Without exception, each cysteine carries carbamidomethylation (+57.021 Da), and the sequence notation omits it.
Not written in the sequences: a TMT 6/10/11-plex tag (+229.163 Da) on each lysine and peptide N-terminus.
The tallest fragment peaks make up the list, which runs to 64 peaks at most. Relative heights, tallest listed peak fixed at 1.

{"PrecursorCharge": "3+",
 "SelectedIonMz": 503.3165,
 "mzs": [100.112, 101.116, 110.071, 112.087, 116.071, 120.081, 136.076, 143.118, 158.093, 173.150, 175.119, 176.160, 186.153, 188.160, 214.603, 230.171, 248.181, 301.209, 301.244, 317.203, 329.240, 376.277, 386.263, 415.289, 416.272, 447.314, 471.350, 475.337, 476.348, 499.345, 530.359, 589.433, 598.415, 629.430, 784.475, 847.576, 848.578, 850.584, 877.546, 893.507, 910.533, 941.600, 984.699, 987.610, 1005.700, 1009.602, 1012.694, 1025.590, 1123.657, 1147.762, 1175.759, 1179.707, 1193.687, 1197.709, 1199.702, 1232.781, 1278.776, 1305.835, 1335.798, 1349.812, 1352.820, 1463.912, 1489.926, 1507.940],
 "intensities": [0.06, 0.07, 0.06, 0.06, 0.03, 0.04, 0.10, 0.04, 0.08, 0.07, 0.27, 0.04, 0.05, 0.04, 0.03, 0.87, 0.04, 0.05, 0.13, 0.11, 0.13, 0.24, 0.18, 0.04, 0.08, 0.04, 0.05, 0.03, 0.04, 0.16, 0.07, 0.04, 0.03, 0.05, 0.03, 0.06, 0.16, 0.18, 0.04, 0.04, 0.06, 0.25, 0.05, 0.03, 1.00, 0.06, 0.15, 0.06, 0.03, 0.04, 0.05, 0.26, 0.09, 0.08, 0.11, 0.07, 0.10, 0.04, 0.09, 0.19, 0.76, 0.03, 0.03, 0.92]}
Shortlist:
  VGIVGKYGTR (near certain)
Modified residues: only the fixed ones | Theoretical neutral mass: 1506.9288 Da | Species: Homo sapiens | Measured neutral mass: 1506.928 Da | Residues the ladder does not order: G5-K6
Identified fragments:
ion	m/z
precursor	1507.940
whole tag	230.171
y1	175.119
y9	1179.707
b2	386.263
b3	499.345
b6	1012.694
a1	301.244
b1	329.240
immonium Y	136.076
y1-NH3	158.093
b8	1232.781
immonium R-NH3	112.087
y6	910.533
y7	1009.602
a3	471.350
b7	1175.759
a6	984.699
a7	1147.762
y6-NH3	893.507
b4	598.415

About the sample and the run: Sample source (organism): Homo sapiens. The sample: strain: iPSC line with NKX2-1 GFP and SFTPC tdTomato reporters; material: iPSC-derived alveolar epithelial type 2 cells; genotype: doxycycline-inducible KRAS G12D in AAVS1; extract: whole proteome; tmt mix: doxycycline vs vehicle. The proteins were cleaved with trypsin. Instrument: Q Exactive HF-X. These are deconvoluted peaks, so an ion of higher charge, the precursor included, can appear at its 1+ m/z.